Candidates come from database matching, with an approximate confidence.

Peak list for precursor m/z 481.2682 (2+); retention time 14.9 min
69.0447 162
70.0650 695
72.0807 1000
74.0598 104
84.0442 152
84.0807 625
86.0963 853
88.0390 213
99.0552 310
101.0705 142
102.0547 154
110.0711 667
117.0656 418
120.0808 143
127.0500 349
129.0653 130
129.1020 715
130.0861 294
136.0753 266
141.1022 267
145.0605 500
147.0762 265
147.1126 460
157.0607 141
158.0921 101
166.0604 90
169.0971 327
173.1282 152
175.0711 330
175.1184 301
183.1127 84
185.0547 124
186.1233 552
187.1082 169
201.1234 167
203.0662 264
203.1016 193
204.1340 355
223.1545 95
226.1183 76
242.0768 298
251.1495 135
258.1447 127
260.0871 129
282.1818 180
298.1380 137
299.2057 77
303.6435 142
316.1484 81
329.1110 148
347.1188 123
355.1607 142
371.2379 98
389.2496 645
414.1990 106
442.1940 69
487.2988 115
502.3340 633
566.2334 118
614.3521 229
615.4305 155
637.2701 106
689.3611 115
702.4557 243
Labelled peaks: 147.1126: y1 +K; 204.1340: y2 +G; 389.2496: y3 +K(cam); 502.3340: y4 +I; 702.4557: y6 +SL; 145.0605: b2 +GS; 260.0871: b3 +D; 347.1188: b4 +S; 129.1020: y1-H2O; 130.0861: y1-NH3; 186.1233: y2-H2O; 187.1082: y2-NH3; 371.2379: y3-H2O; 127.0500: b2-H2O; 242.0768: b3-H2O; 329.1110: b4-H2O; 442.1940: b5-H2O; 117.0656: a2; 298.1380: int. DSL-H2O; 316.1484: int. DSL; 84.0807: K-NH3 immonium; 86.0963: L/I immonium; 88.0390: D immonium
Sequence: GSDSLIK(cam)GK, very likely, 90%
Modifications: carbamidomethylation on K7; Formula: C40H72N12O15; Theoretical neutral mass: 960.5240 Da; Cleavages seen: 7 of 8; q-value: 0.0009; Protein's organism: Homo sapiens; Measured neutral mass: 960.522 Da; Order taken from the database: G1-S2

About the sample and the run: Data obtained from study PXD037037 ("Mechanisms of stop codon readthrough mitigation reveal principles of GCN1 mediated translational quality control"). The study's record names Caenorhabditis elegans and Homo sapiens. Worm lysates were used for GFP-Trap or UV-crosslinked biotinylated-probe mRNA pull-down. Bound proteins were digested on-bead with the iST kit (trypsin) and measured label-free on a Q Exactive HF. Digested with trypsin. Fragmentation: HCD; instrument: Q Exactive HF.